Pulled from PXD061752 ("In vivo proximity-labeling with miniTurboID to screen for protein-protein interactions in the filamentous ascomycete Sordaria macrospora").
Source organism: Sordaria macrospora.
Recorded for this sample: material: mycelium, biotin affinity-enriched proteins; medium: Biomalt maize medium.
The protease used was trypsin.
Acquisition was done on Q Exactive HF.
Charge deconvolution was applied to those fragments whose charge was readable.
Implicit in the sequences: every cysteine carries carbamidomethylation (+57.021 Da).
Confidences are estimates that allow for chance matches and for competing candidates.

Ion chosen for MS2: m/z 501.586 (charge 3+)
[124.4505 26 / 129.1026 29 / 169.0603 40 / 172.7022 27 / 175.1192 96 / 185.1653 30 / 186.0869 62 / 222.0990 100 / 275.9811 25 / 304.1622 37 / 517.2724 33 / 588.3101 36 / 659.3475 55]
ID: ANLSEESLAANVER [probable]
Molecular formula: C61H103N19O25
Theoretical neutral mass: 1501.7372 Da
Matched intensity: 60%
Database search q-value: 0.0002
Organism: Sordaria macrospora
Precursor neutral mass: 1501.736 Da
Fragment ions: 175.1192 [y1], 186.0869 [b2], 659.3475 [y6], 169.0603 [b2-NH3], 304.1622 [y2], 588.3101 [y5], 517.2724 [y4]